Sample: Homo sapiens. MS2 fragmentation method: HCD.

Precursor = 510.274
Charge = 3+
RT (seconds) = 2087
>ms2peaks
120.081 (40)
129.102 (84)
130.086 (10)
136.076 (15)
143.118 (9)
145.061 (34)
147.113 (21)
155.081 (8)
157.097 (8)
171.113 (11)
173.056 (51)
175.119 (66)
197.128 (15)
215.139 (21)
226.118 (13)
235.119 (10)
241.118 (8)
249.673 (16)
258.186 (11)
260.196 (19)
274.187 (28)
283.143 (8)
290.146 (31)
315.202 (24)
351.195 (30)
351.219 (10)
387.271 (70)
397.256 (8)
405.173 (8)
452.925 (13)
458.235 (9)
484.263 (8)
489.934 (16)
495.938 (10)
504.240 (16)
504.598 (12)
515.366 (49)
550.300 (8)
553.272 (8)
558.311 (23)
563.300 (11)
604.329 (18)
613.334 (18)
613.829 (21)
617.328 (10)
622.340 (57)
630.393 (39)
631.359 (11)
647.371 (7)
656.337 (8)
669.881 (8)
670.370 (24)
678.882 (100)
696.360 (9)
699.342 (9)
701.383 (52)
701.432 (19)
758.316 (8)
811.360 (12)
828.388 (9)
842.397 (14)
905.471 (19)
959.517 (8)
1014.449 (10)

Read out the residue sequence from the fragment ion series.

Neutral precursor mass: 1527.800 Da, from m/z 510.274 at charge 3+.

y series, C-terminal residue first, counted from water plus a proton (19.018):
y1 175.119: +156.101 = R
y2 274.187: +99.068 = V
y3 387.271: +113.084 = L/I
y4 515.366: +128.095 = K
y5 630.393: +115.027 = D
y6 701.432: +71.039 = A
y8 959.517: +258.085 = a mass that would fit E + E
Mass difference, last y ion to MH+: 569.29 = an unassigned stretch

The b-ion series, read from the N-terminus, with a start of 1.007 (one proton):
b(n) 173.056: +172.049 = a gap consistent with D + G
b(n) 699.342: +526.286 = an unassigned stretch
b(n) 828.388: +129.046 = E
b(n) 1014.449: +186.061 = a gap consistent with W, or A + D, or E + G

The complement of y 959.517 lies 397.24 from b 173.056: an unassigned stretch
The complement of y 959.517 lies 129.04 from b 699.342: E

From these steps alone: [172.049][397.24]EEADKLVR. Leu and Ile weigh the same, so both are written L.

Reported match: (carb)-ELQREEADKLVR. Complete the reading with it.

172.049 = (carb)-E (calculated 172.048)
397.24 = LQR (calculated 397.244)
Peptide mass: 1527.801 Da (calculated).

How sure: confident
Assignments: {"a1": 145.061, "b1": 173.056, "y1": 175.119, "y4-NH3++": 249.673, "y4++": 258.186, "y2": 274.187, "y6++": 351.219, "y3": 387.271, "y11+++": 452.925, "parent-NH3+++": 504.598, "y4": 515.366, "b4-NH3": 553.272, "y9++": 558.311, "y10-H2O++": 613.334, "y10-NH3++": 613.829, "y10++": 622.340, "y5": 630.393, "y11-H2O++": 669.881, "y11-NH3++": 670.370, "y11++": 678.882, "b5": 699.342, "y6": 701.432, "b6-NH3": 811.360, "b6": 828.388, "y8": 959.517, "b8": 1014.449}